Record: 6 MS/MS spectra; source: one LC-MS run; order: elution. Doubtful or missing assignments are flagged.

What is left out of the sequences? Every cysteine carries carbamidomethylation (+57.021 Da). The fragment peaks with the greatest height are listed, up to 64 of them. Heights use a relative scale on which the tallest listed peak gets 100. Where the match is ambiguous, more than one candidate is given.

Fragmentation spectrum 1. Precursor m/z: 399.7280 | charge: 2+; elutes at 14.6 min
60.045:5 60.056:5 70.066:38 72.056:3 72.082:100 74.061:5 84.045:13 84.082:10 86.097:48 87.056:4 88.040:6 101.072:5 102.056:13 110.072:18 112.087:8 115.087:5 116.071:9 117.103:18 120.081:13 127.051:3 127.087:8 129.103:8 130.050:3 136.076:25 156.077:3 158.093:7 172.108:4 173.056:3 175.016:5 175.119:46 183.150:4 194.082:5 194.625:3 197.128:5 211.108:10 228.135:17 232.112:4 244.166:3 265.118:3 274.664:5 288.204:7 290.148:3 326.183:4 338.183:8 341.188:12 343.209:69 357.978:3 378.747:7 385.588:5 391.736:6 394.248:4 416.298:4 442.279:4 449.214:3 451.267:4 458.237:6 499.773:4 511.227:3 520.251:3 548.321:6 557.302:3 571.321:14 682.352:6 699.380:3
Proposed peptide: VQLDPAR
Match probability: 0.90
PTMs: none | Backbone bonds with an ion: 5 of 6 | Stretches of unproven order: P5-A6
Annotated peaks: 70.066 -> P immonium; 72.082 -> V immonium; 84.045 -> Q-NH3 immonium; 86.097 -> L/I immonium; 88.040 -> D immonium; 101.072 -> Q immonium; 112.087 -> R-NH3 immonium; 158.093 -> y1-NH3; 175.119 -> y1; 211.108 -> b2-NH3; 228.135 -> b2; 326.183 -> y3-NH3; 341.188 -> y6-H2O(2+); 343.209 -> y3; 458.237 -> y4; 571.321 -> y5; 682.352 -> y6-NH3; 699.380 -> y6

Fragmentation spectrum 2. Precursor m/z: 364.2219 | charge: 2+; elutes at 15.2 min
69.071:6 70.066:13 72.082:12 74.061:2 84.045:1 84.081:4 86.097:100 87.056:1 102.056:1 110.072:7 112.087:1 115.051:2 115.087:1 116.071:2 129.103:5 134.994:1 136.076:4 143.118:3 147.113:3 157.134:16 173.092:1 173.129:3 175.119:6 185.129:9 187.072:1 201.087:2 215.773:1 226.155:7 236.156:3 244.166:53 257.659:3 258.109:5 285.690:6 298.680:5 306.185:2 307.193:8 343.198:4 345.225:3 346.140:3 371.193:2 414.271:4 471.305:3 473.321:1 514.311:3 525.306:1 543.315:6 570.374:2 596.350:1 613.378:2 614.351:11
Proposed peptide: IAEGIPK
Match probability: 0.95
PTMs: none | Backbone bonds with an ion: 6 of 6 | Stretches of unproven order: none
Annotated peaks: 70.066 -> P immonium; 84.045 -> E-H2O immonium; 84.081 -> K-NH3 immonium; 86.097 -> L/I immonium; 102.056 -> E immonium; 129.103 -> y1-H2O; 147.113 -> y1; 157.134 -> a2; 173.092 -> internal-AE-CO; 185.129 -> b2; 187.072 -> internal-EG; 201.087 -> internal-AE; 226.155 -> y2-H2O; 244.166 -> y2; 258.109 -> internal-AEG; 343.198 -> a4; 371.193 -> b4; 414.271 -> y4; 525.306 -> y5-H2O; 543.315 -> y5; 614.351 -> y6

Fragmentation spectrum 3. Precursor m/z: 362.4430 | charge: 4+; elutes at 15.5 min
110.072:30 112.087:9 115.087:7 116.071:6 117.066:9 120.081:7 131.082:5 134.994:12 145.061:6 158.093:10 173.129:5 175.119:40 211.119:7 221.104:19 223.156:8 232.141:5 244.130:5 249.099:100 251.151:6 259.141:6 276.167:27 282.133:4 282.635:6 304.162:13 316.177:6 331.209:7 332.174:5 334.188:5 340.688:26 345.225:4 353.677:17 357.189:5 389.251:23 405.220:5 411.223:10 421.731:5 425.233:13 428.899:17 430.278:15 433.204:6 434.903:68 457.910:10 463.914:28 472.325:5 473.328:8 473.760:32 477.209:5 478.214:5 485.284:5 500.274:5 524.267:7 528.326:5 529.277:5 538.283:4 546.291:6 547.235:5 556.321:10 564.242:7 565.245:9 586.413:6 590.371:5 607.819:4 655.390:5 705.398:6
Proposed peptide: GSAREPFRIEER
Match probability: 0.99
PTMs: none | Backbone bonds with an ion: 10 of 11 | Stretches of unproven order: F7-R8
Annotated peaks: 112.087 -> R-NH3 immonium; 117.066 -> a2; 120.081 -> F immonium; 145.061 -> b2; 158.093 -> y1-NH3; 175.119 -> y1; 304.162 -> y2; 316.177 -> y7(3+); 357.189 -> internal-ARE; 411.223 -> y9(3+); 425.233 -> y6(2+); 433.204 -> y3; 434.903 -> y10(3+); 463.914 -> y11(3+); 473.760 -> y7(2+); 529.277 -> y8-H2O(2+); 538.283 -> y8(2+); 546.291 -> y4; 607.819 -> y9-NH3(2+)

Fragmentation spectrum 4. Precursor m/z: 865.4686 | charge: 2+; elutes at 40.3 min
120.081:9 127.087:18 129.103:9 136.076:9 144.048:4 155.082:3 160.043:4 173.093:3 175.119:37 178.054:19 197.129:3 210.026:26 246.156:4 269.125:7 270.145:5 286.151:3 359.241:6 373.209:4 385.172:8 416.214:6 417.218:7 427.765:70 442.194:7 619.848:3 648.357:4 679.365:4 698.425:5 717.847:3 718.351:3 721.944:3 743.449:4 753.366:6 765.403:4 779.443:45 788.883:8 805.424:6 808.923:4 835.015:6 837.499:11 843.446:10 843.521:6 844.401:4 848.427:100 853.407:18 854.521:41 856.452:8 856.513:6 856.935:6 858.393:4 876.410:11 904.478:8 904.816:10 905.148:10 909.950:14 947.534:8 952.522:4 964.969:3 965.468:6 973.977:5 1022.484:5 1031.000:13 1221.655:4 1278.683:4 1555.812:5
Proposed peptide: LSSFGPTADPLREIAR
Match probability: 0.99
PTMs: none | Backbone bonds with an ion: 8 of 15 | Stretches of unproven order: S3-F4, P6-D9, P10-E13
Annotated peaks: 120.081 -> F immonium; 175.119 -> y1; 246.156 -> y2; 270.145 -> b3-H2O; 359.241 -> y3; 385.172 -> internal-PTAD; 417.218 -> b4-H2O; 619.848 -> y11(2+); 648.357 -> y12(2+); 765.403 -> y14(2+); 808.923 -> y15(2+); 837.499 -> y7-NH3; 854.521 -> y7; 858.393 -> b9-H2O; 876.410 -> b9; 952.522 -> y8-NH3; 1221.655 -> y11-NH3; 1278.683 -> y12-NH3; 1555.812 -> b15

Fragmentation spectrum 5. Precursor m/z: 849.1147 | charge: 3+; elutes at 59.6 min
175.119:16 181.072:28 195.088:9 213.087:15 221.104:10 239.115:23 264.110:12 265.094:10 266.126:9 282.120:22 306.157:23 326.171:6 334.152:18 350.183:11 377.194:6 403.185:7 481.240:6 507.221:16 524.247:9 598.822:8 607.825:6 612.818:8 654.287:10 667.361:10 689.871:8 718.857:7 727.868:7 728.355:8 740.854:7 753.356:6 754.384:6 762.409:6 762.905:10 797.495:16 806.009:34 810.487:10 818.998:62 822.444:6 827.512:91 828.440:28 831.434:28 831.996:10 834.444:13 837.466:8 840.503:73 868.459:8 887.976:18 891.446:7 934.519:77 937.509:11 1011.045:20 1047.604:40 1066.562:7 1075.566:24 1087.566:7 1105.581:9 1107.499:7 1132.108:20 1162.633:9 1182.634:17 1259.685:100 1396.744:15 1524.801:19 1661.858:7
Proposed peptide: no reliable match

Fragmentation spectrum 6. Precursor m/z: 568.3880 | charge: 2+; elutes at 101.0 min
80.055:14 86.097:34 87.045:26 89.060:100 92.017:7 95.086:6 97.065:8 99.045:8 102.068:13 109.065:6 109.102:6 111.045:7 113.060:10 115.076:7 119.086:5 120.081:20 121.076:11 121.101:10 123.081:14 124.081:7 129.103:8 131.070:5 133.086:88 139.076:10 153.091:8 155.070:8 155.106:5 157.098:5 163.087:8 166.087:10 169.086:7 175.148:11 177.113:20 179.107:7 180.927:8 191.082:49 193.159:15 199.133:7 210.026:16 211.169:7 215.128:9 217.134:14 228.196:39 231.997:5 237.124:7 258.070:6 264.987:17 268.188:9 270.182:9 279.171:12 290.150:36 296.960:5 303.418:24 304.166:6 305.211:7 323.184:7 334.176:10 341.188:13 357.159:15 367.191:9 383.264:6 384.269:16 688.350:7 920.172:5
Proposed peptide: unidentified

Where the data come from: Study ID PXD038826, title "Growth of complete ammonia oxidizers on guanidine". Derived from Candidatus Nitrospira inopinata. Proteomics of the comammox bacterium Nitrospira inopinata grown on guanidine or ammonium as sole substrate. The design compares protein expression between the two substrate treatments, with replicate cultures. Peptides were generated by digestion with trypsin. These are HCD spectra acquired on Q Exactive HF.